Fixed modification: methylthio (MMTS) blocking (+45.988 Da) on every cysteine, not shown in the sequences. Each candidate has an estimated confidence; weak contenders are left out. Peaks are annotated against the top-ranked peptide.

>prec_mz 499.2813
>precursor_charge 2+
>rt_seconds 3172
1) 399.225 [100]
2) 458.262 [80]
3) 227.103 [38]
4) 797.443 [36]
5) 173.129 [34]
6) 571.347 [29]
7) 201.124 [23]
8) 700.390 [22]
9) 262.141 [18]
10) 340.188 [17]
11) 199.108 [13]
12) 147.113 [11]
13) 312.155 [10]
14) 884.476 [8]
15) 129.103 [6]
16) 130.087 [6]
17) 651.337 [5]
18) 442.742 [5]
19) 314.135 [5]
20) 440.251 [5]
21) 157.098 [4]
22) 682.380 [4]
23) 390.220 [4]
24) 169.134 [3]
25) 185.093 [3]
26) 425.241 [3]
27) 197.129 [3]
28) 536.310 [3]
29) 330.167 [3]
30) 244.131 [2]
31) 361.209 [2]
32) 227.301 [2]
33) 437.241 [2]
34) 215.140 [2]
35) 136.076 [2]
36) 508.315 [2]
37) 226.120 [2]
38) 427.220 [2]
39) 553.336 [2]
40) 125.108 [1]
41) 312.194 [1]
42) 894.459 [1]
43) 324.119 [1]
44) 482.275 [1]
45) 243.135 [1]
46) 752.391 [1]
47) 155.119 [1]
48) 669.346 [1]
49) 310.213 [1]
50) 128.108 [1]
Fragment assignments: 147.113 y1, 262.141 y2, 361.209 y3, 458.262 y4, 571.347 y5, 700.390 y6, 797.443 y7, 399.225 y7²⁺, 884.476 y8, 442.742 y8²⁺, 201.124 b2, 427.220 b4, 129.103 y1-H2O, 130.087 y1-NH3, 244.131 y2-H2O, 440.251 y4-H2O, 553.336 y5-H2O, 682.380 y6-H2O, 390.220 y7-H2O²⁺, 173.129 a2, 157.098 internal-SP-CO, 169.134 internal-PV-CO, 185.093 internal-SP, 197.129 internal-PV, 199.108 internal-PE-CO, 215.140 internal-EI-CO, 227.103 internal-PE, 243.135 internal-EI, 310.213 internal-IPV, 312.155 internal-PVD, 314.135 internal-SPE, 340.188 internal-PEI, 425.241 internal-IPVD, 437.241 internal-PEIP, 536.310 internal-PEIPV, 651.337 internal-PEIPVD
Leading candidate: ISPEIPVDK
Conf.: 99%
Calculated mass: 996.5492 Da; Share of listed intensity explained: 96%; Backbone bonds with an ion: 8 of 8; Neutral mass: 996.548 Da

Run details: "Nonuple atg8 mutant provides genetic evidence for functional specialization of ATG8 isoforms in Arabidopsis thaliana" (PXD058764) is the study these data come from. Biological source: Arabidopsis thaliana. The sample: strain: Col-0; material: seedlings, 7-day-old; extract: streptavidin pull-down of biotinylated proteins, on-bead trypsin digest. Proteolysis: trypsin. Fragmentation was carried out by HCD, with Orbitrap Exploris 480 as the instrument.